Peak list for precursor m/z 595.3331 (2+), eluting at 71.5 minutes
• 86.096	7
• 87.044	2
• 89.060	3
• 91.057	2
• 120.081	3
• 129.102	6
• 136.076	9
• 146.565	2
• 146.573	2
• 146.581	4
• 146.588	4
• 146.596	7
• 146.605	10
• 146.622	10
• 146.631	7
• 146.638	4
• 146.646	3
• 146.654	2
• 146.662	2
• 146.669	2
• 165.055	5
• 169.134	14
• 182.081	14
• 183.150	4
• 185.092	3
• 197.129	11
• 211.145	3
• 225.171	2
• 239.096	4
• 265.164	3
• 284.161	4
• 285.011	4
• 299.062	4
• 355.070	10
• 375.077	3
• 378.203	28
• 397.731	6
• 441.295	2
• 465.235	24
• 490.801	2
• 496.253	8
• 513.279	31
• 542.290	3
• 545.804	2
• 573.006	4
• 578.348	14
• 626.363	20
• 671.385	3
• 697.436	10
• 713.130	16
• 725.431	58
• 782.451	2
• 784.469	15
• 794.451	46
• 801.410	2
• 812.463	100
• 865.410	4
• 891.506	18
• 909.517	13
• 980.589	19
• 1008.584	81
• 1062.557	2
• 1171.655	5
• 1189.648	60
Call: RLQDLVSPVY
Confidence: 99%
Theoretical neutral mass: 1188.6503 Da
Precursor mass error: +1.2 ppm
Matched intensity: 69%
Bond coverage: 6 of 9
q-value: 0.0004
Protein match: Nondiscriminating glutamyl-tRNA synthetase EARS2, mitochondrial (EARS2, Q5JPH6)
Taxon: Homo sapiens
Observed mass: 1188.652 Da
Matched peaks: 182.08 is y1 | 378.20 is y3 | 465.24 is y4 | 513.28 is b4 | 626.36 is b5 | 725.43 is b6 | 812.46 is b7 | 909.52 is b8 | 1008.58 is b9 | 496.25 is b4-NH3 | 794.45 is b7-H2O | 397.73 is b7-H2O 2+ | 891.51 is b8-H2O | 697.44 is a6 | 784.47 is a7 | 980.59 is a9 | 169.13 is int. PV-CO | 185.09 is int. SP | 197.13 is int. PV | 284.16 is int. VSP | 86.10 is imm. L/I | 136.08 is imm. Y

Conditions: Sample source (organism): Homo sapiens. Recorded for this sample: run type: fraction series; strain: SK-N-MC expressing HLA-A*02:01; material: cells; health: Ewing sarcoma; treatment: untreated; extract: HLA class I peptides (bb7.2 immunoprecipitation); fraction: 2. No digest: the peptides were measured without adding a protease. Data acquired on Orbitrap Fusion.